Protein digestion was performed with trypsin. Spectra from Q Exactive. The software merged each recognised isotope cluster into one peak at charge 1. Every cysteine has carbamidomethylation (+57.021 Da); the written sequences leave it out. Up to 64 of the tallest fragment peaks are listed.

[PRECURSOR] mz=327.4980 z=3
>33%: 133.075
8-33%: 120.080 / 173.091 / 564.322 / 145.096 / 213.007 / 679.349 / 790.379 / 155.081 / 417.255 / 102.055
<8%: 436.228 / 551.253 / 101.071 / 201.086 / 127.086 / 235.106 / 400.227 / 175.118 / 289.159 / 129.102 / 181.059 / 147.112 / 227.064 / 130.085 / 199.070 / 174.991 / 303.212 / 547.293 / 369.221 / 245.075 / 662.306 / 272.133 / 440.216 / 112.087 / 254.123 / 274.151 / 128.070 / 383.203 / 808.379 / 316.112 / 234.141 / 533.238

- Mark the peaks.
  y1 = 147.11, y2 = 303.21, y3 = 417.26, y4 = 564.32, y5 = 679.35, y7 2+ = 440.22, b2 = 173.09, y1-H2O = 129.10, y1-NH3 = 130.09, y3-NH3 = 400.23, y4-NH3 = 547.29, y4-NH3 2+ = 274.15, y6-H2O = 790.38, b2-H2O = 155.08, a2 = 145.10, internal AE = 201.09, internal ED-H2O = 227.06, internal ED = 245.08, internal AED = 316.11, imm E = 102.06, imm R-NH3 = 112.09, imm F = 120.08

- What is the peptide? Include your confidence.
  TAEDFNRK (confident, 99%)

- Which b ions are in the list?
  b2.

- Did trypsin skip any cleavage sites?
  missed=1; after R7.

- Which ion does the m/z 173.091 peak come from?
  At m/z 173.091 the ion is b2, which denotes the first 2 residues (TA), charge 1+.

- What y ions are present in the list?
  y1, y2, y3, y4, y5 and y7.